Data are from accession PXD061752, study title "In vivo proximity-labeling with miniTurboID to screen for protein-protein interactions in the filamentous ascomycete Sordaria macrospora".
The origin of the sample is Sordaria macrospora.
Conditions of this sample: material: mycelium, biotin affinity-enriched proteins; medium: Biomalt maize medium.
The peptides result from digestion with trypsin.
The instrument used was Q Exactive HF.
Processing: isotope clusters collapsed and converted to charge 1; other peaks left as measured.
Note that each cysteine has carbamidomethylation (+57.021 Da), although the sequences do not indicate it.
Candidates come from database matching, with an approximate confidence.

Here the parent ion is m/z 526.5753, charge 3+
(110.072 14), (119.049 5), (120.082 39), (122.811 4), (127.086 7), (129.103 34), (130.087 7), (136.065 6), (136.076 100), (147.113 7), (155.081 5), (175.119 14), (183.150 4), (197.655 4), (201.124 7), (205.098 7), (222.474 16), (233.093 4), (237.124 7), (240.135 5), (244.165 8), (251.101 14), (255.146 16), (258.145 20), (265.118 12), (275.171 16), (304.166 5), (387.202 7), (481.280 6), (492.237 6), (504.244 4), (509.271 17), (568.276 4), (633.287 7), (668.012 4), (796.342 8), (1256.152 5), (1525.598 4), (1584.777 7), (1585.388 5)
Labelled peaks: 147.113 is y_1 +K, 275.171 is y_2 +Q, 504.244 is y_4 +ND, 633.287 is y_5 +E, 796.342 is y_6 +Y, 205.098 is b_2 +FG, 304.166 is b_3 +V, 568.276 is b_5 +TY, 129.103 is y_1-H2O, 130.087 is y_1-NH3, 258.145 is y_2-NH3, 387.202 is b_4-H2O, 201.124 is int(VT), 237.124 is int(TY-CO), 265.118 is int(TY), 120.082 is immonium F, 136.076 is immonium Y
Best candidate: FGVTYVDYENDQK
Confidence: secure, 99%
Also possible: none found
Molecular formula: C71H100N16O25; Mass error: -0.3 ppm; Intensity explained: 62%; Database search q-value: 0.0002; Protein: beta-glucosidase (SMACR_02293, A0A8S8ZHS7); Residues: 443-455; Observed mass: 1576.704 Da